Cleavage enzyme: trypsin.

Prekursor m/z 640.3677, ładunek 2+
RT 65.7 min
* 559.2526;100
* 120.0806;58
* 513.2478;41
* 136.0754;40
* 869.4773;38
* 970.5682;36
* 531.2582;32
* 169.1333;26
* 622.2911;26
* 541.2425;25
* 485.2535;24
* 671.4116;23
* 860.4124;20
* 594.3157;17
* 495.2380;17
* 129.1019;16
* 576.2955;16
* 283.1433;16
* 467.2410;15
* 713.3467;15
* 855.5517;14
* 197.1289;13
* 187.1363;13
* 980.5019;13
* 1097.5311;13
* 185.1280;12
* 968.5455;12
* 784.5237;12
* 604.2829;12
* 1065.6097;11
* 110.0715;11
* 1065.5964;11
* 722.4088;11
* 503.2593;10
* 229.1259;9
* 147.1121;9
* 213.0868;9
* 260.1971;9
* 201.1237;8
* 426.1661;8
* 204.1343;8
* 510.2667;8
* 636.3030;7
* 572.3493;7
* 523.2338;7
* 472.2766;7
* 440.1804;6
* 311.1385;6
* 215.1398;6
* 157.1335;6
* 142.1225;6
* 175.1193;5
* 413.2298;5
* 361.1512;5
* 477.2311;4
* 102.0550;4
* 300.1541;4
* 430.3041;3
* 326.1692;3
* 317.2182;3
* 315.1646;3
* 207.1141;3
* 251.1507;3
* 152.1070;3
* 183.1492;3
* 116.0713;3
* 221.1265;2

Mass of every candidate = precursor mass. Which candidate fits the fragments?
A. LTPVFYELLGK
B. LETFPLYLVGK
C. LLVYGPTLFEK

Option A. Matched b and y ions per candidate: 9 for A, 2 for B and 1 for C.

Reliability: high
Peak annotations:
120.0806	imm. F
136.0754	imm. Y
869.4773	y7
129.1019	y1-H2O
197.1289	b2-H2O
968.5455	y8
1065.5964	y9
722.4088	y6
147.1121	y1
204.1343	y2
636.3030	PVFYE internal
440.1804	FYE internal
215.1398	b2
102.0550	imm. E
430.3041	y4
317.2182	y3